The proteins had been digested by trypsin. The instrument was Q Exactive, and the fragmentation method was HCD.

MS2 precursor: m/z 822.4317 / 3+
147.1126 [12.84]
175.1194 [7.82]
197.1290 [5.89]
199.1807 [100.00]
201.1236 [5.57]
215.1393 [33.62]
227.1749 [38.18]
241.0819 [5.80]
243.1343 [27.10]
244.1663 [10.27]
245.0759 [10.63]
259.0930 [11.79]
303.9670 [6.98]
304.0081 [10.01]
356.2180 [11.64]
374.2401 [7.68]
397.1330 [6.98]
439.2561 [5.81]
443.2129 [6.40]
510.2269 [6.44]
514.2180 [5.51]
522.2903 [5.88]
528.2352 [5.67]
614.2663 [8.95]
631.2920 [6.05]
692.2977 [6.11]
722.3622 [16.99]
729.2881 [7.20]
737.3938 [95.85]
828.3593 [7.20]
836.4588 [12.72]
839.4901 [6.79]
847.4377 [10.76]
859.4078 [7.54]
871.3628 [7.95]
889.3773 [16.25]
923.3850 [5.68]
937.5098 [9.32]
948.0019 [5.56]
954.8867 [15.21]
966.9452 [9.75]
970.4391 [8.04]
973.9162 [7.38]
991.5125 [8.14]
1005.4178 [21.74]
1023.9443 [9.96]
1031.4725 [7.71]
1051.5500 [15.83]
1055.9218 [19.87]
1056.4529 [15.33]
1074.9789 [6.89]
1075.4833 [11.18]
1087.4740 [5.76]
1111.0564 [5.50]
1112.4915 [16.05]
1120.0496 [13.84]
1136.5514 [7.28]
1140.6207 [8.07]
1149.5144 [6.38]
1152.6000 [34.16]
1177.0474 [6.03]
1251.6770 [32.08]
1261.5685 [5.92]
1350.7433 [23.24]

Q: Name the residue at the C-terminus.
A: Lysine, symbol K.

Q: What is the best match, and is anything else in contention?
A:
1. LIEESSIDEVVVTNTVPHEVQK: 99%

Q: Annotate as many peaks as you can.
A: [(147.1126, "y1"), (197.1290, "internal-VP"), (199.1807, "a2"), (201.1236, "internal-SI"), (215.1393, "internal-IE-CO"), (227.1749, "b2"), (241.0819, "internal-EE-H2O"), (243.1343, "internal-IE"), (245.0759, "internal-DE"), (259.0930, "internal-EE"), (356.2180, "b3"), (374.2401, "y3"), (443.2129, "internal-DEVV"), (737.3938, "y6"), (836.4588, "y7"), (847.4377, "y15^2+"), (937.5098, "y8"), (1051.5500, "y9"), (1111.0564, "y20-H2O^2+"), (1120.0496, "y20^2+"), (1152.6000, "y10"), (1251.6770, "y11"), (1350.7433, "y12")]